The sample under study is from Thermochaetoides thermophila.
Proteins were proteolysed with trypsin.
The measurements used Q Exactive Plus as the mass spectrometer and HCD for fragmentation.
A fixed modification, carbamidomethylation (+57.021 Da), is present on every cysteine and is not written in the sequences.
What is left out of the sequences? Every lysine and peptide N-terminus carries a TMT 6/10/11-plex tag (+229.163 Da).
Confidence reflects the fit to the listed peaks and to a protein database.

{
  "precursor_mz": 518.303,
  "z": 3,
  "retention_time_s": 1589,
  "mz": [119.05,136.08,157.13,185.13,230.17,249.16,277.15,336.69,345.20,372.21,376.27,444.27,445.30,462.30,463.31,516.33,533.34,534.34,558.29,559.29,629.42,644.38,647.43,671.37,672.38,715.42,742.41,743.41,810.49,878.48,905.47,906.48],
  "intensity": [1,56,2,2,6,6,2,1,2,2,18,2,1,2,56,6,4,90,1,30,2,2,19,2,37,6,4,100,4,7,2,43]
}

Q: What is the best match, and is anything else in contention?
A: DVDLAYIASK
Match confidence: almost certain, 99%

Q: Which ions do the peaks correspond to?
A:
- 136.08: Imm-Y
- 157.13: int(LA-CO)
- 185.13: int(LA)
- 230.17: intact tag
- 249.16: int(YI-CO)
- 277.15: int(YI)
- 345.20: b1
- 376.27: y1
- 444.27: b2
- 445.30: y2-H2O
- 463.31: y2
- 516.33: y3-H2O
- 534.34: y3
- 559.29: b3
- 629.42: y4-H2O
- 644.38: a4
- 647.43: y4
- 672.38: b4
- 715.42: a5
- 743.41: b5
- 810.49: y5
- 878.48: a6
- 906.48: b6